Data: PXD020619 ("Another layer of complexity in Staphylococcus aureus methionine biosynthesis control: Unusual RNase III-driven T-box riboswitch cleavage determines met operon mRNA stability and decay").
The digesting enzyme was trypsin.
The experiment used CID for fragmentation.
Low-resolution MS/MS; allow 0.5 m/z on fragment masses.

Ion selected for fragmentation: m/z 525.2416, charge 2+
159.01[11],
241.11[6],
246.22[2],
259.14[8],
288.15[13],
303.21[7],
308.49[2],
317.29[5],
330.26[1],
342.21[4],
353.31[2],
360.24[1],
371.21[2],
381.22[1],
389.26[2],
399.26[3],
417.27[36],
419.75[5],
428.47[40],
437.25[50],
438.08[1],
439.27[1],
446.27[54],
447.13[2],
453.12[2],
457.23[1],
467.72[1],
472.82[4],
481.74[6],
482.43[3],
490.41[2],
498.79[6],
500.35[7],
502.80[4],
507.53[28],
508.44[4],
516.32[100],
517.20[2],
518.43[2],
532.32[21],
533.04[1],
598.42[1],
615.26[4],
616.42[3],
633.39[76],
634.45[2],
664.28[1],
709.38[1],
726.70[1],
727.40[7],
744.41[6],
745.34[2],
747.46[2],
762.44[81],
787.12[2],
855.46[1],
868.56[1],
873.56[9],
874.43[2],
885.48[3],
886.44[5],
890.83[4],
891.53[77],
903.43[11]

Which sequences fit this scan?
SAEETDNGVK, probability 0.99

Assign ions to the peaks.
303.21 -> y3; 417.27 -> y4; 532.32 -> y5; 633.39 -> y6; 317.29 -> y6²⁺; 762.44 -> y7; 891.53 -> y8; 446.27 -> y8²⁺; 481.74 -> y9²⁺; 159.01 -> b2; 288.15 -> b3; 903.43 -> b9; 744.41 -> y7-H2O; 873.56 -> y8-H2O; 437.25 -> y8-H2O²⁺; 500.35 -> b5-H2O; 615.26 -> b6-H2O; 885.48 -> b9-H2O; 886.44 -> b9-NH3; 389.26 -> a4; 516.32 -> p-H2O²⁺; 634.45 -> y6 isotope

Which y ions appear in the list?
y3, y4, y5, y6, y7, y8 and y9.

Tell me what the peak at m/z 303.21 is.
The annotation at m/z 303.21 is y3, which stands for the last 3 residues (GVK), charge 1+.

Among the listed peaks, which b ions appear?
b2, b3 and b9.

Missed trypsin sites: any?
No site was missed.